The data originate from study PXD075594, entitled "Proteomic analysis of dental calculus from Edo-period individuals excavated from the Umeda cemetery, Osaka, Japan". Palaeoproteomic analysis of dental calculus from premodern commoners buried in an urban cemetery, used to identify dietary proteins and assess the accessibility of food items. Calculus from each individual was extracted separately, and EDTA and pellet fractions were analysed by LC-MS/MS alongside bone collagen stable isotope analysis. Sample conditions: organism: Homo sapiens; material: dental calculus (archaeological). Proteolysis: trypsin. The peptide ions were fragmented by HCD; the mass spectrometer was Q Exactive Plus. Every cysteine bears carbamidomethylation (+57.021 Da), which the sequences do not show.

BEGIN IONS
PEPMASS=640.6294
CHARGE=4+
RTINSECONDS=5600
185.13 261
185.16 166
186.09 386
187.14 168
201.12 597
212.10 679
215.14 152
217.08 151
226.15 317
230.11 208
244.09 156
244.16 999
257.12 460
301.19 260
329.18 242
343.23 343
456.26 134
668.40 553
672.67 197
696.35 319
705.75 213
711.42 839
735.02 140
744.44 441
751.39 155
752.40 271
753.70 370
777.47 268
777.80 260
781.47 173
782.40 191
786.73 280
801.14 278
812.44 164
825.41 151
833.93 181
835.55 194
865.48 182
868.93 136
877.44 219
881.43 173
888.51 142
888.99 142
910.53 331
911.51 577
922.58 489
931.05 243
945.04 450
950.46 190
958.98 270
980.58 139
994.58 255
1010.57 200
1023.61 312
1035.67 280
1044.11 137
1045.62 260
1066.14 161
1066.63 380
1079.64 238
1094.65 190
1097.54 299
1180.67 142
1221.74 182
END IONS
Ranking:
1. GTAVVPGVRYAPAVWISPRPKLPK (0.90)
Mods: none | Formula: C121H195N33O28 | Monoisotopic mass: 2558.4849 Da | Precursor mass error: +1.4 ppm | Matched intensity: 39% | Neutral mass: 2558.488 Da | Order not fixed by the main ion series: G1-T2, P6-V14, R19-L22, P23-K24
Peak labels:
y2+: 244.16
y19+++: 711.42
b3-H2O+: 212.10
b18++: 911.51
y8+: 922.58
y20+++: 744.44
y19++: 1066.63
y2-H2O+: 226.15
y9+: 1035.67
y22+++: 801.14
y21+++: 777.47
a4+: 301.19
y16-H2O++: 931.05
b4+: 329.18
b3+: 230.11
y7+: 835.55
y10+: 1221.74
y17-H2O++: 980.58